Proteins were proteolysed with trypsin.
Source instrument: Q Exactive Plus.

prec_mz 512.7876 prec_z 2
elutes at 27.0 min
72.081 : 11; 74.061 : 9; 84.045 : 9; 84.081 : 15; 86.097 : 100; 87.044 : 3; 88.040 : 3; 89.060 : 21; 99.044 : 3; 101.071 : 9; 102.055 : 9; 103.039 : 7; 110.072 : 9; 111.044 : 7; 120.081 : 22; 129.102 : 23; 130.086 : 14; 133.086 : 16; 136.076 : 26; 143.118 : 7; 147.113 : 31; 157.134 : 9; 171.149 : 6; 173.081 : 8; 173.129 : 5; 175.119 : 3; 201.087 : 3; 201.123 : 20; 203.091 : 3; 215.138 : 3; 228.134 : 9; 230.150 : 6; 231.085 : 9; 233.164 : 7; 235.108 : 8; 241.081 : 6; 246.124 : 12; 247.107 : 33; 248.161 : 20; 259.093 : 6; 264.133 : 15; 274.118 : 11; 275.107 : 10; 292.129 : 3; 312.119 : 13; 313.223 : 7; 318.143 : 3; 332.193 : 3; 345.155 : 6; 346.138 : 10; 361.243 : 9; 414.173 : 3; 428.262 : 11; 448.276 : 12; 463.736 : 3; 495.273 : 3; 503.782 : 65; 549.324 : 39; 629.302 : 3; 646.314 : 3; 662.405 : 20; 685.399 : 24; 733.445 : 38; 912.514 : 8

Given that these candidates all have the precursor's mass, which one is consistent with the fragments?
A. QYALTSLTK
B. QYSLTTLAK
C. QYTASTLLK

Candidate A: QYALTSLTK.

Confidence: near certain, 99%
Ion assignments:
| m/z | ion |
|---|---|
| 86.10 | imm(L/I) |
| 503.78 | prec-H2O²⁺ |
| 549.32 | y5 |
| 733.45 | y7 |
| 147.11 | y1 |
| 136.08 | imm(Y) |
| 129.10 | y1-H2O |
| 662.41 | y6 |
| 248.16 | y2 |
| 201.12 | internal-SL |
| 264.13 | a2 |
| 84.08 | imm(K-NH3) |
| 130.09 | y1-NH3 |
| 448.28 | y4 |
| 274.12 | b2-H2O |
| 346.14 | b3-NH3 |
| 84.05 | imm(Q-NH3) |
| 74.06 | imm(T) |
| 101.07 | a1 |
| 361.24 | y3 |
| 235.11 | internal-YA |
| 230.15 | y2-H2O |
| 345.16 | b3-H2O |
| 173.13 | internal-SL-CO |
| 646.31 | b6-H2O |
| 292.13 | b2 |
| 215.14 | internal-LT |